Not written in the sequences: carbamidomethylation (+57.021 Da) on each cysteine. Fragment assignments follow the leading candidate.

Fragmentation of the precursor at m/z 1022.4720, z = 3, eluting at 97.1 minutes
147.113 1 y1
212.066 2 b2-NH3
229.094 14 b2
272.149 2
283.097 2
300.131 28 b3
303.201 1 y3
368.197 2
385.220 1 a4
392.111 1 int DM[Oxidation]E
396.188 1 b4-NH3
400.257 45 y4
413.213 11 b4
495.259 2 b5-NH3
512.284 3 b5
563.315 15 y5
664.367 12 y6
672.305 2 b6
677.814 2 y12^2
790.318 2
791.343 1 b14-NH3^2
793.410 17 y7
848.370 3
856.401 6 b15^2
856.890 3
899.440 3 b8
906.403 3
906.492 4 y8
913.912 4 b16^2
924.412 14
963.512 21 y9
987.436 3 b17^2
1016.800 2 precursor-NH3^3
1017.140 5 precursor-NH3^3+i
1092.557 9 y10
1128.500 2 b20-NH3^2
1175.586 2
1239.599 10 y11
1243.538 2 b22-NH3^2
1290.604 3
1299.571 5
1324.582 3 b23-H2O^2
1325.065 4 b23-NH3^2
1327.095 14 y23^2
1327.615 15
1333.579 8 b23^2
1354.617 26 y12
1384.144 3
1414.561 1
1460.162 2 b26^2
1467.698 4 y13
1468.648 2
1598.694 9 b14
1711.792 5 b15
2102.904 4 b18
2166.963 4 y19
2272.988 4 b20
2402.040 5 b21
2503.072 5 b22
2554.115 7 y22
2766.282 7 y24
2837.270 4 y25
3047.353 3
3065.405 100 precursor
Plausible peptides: {"NNAIVCNIGHFDNEIDM[Oxidation]EGLETYPGVK": "confident, 99%"}
PTMs: oxidation on M17; Chemical formula: C131H201N35O46S2; Precursor error: +1.2 ppm; Share of listed intensity explained: 87%; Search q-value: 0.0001; Residues whose order the peaks leave open: N7-I8, G9-E14, G25-V26

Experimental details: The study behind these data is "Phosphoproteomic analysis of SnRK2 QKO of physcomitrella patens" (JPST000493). Conditions of this sample: organism: Physcomitrella patens. Proteins were cut into peptides with trypsin. The instrument used was TripleTOF 5600.